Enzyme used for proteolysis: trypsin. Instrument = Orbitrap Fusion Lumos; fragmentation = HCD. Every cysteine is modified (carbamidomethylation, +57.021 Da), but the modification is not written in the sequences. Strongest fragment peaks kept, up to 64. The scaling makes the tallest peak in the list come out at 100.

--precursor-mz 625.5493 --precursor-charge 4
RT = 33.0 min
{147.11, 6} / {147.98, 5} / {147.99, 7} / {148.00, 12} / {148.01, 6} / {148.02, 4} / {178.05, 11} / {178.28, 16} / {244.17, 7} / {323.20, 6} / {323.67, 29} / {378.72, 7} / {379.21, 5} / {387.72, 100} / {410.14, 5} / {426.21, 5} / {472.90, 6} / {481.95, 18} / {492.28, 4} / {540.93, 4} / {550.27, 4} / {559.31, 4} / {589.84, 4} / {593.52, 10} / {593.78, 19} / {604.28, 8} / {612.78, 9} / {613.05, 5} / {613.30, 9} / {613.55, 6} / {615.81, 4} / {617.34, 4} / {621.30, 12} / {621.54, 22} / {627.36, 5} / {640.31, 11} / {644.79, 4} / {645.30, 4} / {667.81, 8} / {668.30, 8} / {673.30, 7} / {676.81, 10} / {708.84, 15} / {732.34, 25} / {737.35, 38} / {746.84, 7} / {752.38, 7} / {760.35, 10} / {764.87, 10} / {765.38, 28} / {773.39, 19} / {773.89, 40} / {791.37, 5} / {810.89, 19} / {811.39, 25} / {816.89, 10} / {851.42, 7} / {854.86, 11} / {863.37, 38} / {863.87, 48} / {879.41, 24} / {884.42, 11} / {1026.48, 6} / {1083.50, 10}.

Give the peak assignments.
147.11 (y1), 323.20 (y4 2+), 378.72 (y5-H2O 2+), 379.21 (y5-NH3 2+), 387.72 (y5 2+), 472.90 (y10 3+), 540.93 (y12 3+), 604.28 (b5), 621.30 (precursor-NH3 4+), 621.54 (precursor-NH3 4+ isotope), 640.31 (y9 2+), 667.81 (b11 2+), 668.30 (b11 2+ isotope), 708.84 (y10 2+), 732.34 (b6), 737.35 (y11 2+), 810.89 (y12 2+), 811.39 (y12 2+ isotope), 851.42 (a7), 854.86 (b14-NH3 2+), 863.37 (b14 2+), 863.87 (b14 2+ isotope), 879.41 (b7), 884.42 (y13 2+), 1026.48 (b8), 1083.50 (b9)

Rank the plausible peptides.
{"NTRMTQFFGHNFEDERWRK": 0.99}

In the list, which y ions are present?
y1, y4, y5, y9, y10, y11, y12 and y13.

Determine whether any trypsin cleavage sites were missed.
Total missed: 3 (after R3, R16 and R18).

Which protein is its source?
DmX-like protein 1 (DMXL1, Q9Y485, Homo sapiens), residues 1661 to 1679.